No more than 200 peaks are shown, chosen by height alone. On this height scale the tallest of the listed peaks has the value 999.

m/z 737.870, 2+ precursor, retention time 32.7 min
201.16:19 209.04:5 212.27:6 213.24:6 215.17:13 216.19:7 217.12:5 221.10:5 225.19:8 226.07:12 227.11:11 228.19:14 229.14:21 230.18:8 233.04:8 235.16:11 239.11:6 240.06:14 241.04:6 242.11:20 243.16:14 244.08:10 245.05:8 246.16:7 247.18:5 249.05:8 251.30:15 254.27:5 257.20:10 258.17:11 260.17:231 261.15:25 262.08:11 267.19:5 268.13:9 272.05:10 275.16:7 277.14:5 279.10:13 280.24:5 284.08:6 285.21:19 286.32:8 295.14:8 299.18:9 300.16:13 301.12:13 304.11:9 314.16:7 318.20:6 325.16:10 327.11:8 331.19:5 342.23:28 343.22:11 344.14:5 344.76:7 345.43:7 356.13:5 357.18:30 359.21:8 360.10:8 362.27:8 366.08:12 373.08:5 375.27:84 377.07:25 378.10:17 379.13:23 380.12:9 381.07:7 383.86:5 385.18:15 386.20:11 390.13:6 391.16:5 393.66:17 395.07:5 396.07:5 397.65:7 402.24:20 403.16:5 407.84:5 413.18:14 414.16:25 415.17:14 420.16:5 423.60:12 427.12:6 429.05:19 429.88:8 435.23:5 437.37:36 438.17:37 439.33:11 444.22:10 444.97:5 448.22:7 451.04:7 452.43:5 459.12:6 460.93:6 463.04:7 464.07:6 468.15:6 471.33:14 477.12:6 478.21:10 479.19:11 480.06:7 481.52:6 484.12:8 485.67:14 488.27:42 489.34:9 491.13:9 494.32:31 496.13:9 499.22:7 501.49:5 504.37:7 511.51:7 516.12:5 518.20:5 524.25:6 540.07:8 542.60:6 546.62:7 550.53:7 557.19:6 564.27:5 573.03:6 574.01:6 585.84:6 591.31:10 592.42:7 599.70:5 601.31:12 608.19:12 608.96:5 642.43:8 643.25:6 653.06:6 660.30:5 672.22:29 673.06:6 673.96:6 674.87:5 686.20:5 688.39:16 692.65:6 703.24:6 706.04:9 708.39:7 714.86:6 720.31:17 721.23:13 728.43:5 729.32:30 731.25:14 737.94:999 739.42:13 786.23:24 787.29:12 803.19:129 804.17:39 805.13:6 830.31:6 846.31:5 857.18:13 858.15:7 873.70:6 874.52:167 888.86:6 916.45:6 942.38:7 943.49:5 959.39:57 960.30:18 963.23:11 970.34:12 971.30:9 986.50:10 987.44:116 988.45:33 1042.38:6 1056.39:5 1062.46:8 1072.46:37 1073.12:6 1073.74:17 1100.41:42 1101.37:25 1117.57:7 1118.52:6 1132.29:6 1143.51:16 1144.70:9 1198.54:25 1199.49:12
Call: RQEC[Carbamidomethyl]NDALLDLK (almost certain)
Mods: carbamidomethylation on C4
Theoretical neutral mass: 1473.7246 Da
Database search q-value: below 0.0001
Source protein: Galactokinase (galK, P39574)
Neutral mass: 1473.725 Da
Residues the ladder does not order: R1-Q2, C4-D6, L11-K12
Identified fragments:
242.11: y2-H2O
260.17: y2
268.13: b2-NH3
285.21: b2
357.18: y3-H2O
375.27: y3
402.24: b6^2+
414.16: b3
488.27: y4
489.34: y4 isotope
494.32: b8^2+
557.19: b4-NH3
601.31: y5
672.22: y6
673.06: y6 isotope
786.23: b6-NH3
787.29: b6-NH3 isotope
803.19: b6
804.17: b6 isotope
874.52: b7
959.39: a8
987.44: b8
988.45: b8 isotope
1072.46: a9
1100.41: b9
1101.37: b9 isotope
1198.54: b10-NH3
1199.49: b10-NH3 isotope

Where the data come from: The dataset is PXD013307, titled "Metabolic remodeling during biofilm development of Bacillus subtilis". Sampled organism(s): Bacillus subtilis subsp. subtilis NCIB 3610 = ATCC 6051 = DSM 10. The sample: strain: NCIB 3610; material: pellicle biofilm cells; time: 28 h. Digestion: trypsin. Fragmentation by HCD. Fragments were measured at unit resolution, so match them within 0.5 m/z.